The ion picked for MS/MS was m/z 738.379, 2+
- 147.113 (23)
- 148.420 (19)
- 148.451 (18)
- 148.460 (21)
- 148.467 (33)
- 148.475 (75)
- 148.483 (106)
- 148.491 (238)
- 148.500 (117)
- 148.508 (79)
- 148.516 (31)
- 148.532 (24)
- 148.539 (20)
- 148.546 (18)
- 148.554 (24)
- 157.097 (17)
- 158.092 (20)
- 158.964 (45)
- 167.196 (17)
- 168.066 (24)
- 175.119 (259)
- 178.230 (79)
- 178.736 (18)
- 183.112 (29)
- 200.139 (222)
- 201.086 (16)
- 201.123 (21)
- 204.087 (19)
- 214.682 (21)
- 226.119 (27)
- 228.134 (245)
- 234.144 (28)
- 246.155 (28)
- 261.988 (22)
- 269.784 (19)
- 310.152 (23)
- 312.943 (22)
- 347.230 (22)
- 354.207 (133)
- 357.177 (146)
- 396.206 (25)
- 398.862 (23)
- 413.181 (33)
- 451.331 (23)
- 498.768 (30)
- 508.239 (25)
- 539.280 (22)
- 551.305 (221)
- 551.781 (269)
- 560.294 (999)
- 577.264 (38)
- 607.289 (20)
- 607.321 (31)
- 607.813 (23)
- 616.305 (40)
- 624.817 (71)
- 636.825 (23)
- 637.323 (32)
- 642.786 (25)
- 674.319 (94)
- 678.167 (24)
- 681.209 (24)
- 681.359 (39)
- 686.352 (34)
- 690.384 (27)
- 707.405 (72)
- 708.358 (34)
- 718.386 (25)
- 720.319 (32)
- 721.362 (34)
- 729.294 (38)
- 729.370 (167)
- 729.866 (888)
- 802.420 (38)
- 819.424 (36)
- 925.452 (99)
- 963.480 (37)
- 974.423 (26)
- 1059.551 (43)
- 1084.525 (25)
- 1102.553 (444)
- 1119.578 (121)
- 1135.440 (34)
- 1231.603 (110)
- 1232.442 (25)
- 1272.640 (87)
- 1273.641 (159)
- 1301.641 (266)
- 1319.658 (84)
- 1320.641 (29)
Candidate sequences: {"NLEPWERPHAAR": "99%"}
Modifications: none; Elemental formula: C65H98N22O18; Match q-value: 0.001; Protein: Ankyrin repeat domain-containing protein 11 (Ankrd11, E9Q4F7); Protein positions: 989-1000; Taxon: Mus musculus; Observed mass: 1474.743 Da; Order not shown by the fragments: P4-E6, P8-A10
Peaks accounted for: 158.092 y1-NH3, 175.119 y1, 200.139 a2, 228.134 b2, 246.155 y2, 354.207 y6++, 357.177 b3, 413.181 int EPW, 551.305 y5, 551.781 y9-NH3++, 560.294 y9++, 607.289 b10-NH3++, 616.305 y10-NH3++, 624.817 y10++, 681.359 y11++, 690.384 y6-NH3, 707.405 y6, 729.370 precursor-H2O++, 729.866 precursor-NH3++, 819.424 y7-NH3, 925.452 b7, 1102.553 y9-NH3, 1119.578 y9, 1231.603 y10-NH3, 1273.641 a11, 1301.641 b11

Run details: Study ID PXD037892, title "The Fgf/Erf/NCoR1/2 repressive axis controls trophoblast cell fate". This one is from Mus musculus. Recorded for this sample: strain: TSGFP trophoblast stem cell line; material: trophoblast stem cells; genotype: Tbl1x-3xFlag overexpression; treatment: PD0325901; dose: 3 µM; extract: anti-FLAG co-immunoprecipitation of nuclear extract, on-bead digest; method: Orbitrap Fusion Lumos. The proteins had been digested by trypsin. Ions fragmented via HCD.